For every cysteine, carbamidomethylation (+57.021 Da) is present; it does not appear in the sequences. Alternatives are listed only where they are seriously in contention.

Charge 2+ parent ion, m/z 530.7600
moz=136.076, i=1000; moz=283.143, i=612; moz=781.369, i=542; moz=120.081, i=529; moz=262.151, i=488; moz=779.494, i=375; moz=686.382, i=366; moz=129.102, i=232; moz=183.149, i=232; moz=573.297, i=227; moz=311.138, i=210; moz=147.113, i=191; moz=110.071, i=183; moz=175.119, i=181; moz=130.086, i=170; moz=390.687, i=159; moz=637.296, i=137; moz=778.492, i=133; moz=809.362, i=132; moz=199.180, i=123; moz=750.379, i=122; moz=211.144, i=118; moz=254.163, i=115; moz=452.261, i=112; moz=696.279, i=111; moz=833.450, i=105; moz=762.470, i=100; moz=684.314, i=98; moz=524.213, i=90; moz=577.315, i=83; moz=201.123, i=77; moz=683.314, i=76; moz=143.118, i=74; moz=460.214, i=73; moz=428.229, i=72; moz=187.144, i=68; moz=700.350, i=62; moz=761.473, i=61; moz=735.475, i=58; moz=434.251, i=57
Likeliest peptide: YFIIM[Oxidation]DSR (99%)
Modified residues: oxidation on M5
Molecular formula: C48H73N11O14S
Explained intensity: 52%
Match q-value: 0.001
Observed mass: 1059.505 Da
Fragment assignments:
120.081	imm(F)
136.076	imm(Y)
175.119	y1
262.151	y2
283.143	a2
311.138	b2
460.214	y4-CH4SO
524.213	y4
573.297	y5-CH4SO
637.296	y5
686.382	y6-CH4SO
750.379	y6
833.450	y7-CH4SO

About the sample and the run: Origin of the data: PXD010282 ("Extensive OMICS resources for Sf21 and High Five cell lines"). The study covers Spodoptera frugiperda and Trichoplusia ni. The sample: strain: Sf21; material: cells; extract: tryptic peptides, high pH reversed-phase prefractionated; method: MaxQuant Andromeda peak list, HCD FTMS. Proteolysis: trypsin. Where isotope peaks gave a fragment's charge, it was converted to its singly charged m/z.